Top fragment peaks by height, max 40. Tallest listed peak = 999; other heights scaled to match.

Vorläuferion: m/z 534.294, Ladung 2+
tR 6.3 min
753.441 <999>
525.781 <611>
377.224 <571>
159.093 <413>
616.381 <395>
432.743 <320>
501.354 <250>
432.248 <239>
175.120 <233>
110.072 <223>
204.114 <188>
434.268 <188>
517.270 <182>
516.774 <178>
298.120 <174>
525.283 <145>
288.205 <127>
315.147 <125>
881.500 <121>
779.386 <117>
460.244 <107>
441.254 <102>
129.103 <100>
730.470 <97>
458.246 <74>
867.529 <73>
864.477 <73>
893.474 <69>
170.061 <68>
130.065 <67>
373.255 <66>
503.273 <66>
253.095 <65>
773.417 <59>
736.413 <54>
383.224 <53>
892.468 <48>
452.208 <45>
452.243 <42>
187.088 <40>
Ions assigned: 110.07 [imm(H)] | 159.09 [imm(W)] | 175.12 [y1] | 253.10 [internal HD] | 298.12 [b2-NH3] | 315.15 [b2] | 373.26 [y3] | 377.22 [y6²⁺] | 432.25 [y7-H2O²⁺] | 432.74 [y7-NH3²⁺] | 441.25 [y7²⁺] | 452.21 [b3] | 501.35 [y4] | 525.28 [prec-H2O²⁺] | 525.78 [prec-NH3²⁺] | 616.38 [y5] | 736.41 [y6-NH3] | 753.44 [y6] | 864.48 [y7-NH3] | 881.50 [y7] | 893.47 [b7]
Plausible peptides:
#1 WQHDKVVR - secure, 99%
Modified residues: none
Elemental formula: C48H74N16O12
Monoisotopic mass: 1066.5672 Da
Share of listed intensity explained: 74%
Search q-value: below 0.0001
Protein match: nitrate reductase (quinone) (DEACI_1355, A0A8S0WF62)
Observed mass: 1066.573 Da
Residues the ladder does not order: none

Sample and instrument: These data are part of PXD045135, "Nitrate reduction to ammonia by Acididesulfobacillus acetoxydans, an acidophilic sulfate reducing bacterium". Species sampled: Acididesulfobacillus acetoxydans. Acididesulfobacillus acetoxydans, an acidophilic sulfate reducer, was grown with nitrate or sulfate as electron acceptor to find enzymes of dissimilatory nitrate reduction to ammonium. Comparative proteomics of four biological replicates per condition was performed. Recorded for this sample: strain: DSM 29876; material: cells; medium: anoxic basal medium with glycerol and yeast extract; time: mid-exponential phase; treatment: nitrate as electron acceptor (20 mM nitrate). Cleaved with trypsin. Acquisition: HCD on Orbitrap Exploris 480.